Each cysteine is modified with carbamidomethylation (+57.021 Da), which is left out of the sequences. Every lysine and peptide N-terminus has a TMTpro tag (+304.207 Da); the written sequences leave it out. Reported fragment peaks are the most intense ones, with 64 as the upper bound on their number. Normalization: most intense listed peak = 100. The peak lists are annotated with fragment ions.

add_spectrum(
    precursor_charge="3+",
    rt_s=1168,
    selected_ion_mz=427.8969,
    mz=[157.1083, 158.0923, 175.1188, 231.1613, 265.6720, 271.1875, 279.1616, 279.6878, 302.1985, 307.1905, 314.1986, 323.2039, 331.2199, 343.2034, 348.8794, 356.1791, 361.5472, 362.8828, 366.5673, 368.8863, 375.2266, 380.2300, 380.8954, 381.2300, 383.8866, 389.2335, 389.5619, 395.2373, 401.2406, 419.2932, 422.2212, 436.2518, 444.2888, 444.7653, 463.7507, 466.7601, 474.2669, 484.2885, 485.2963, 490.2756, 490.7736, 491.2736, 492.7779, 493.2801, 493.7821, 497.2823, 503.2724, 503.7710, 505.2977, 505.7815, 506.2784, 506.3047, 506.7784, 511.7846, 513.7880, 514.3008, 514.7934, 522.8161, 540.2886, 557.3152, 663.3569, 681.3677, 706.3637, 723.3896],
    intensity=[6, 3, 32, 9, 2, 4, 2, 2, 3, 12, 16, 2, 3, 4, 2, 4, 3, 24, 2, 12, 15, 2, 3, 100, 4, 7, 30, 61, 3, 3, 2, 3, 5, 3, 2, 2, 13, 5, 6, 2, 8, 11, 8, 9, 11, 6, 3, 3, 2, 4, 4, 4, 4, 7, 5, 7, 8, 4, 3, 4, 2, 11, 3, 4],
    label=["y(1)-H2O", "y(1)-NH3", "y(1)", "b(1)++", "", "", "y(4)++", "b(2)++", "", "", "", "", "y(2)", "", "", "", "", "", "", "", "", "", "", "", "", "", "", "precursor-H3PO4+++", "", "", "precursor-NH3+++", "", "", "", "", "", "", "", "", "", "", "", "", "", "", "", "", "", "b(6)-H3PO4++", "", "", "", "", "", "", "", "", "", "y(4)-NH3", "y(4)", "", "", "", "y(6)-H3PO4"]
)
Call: RPS[Phospho]PERR
Est. probability: 99%
Mods: phosphorylation on S3
Formula: C44[13C]7H90N17[15N]2O17P
Monoisotopic mass: 1280.6675 Da
Matched intensity: 24%
Source protein: Protein CBFA2T2 (CBFA2T2, O43439)
Taxon: Homo sapiens

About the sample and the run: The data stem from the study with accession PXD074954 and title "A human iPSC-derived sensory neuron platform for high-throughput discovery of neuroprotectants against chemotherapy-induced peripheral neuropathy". Sample organism: Homo sapiens. Recorded for this sample: run type: fraction series; extract: Fe-NTA phosphopeptide enrichment; fraction: 21. The proteins were cleaved with trypsin. Fragment spectra were generated by HCD and measured on Orbitrap Ascend.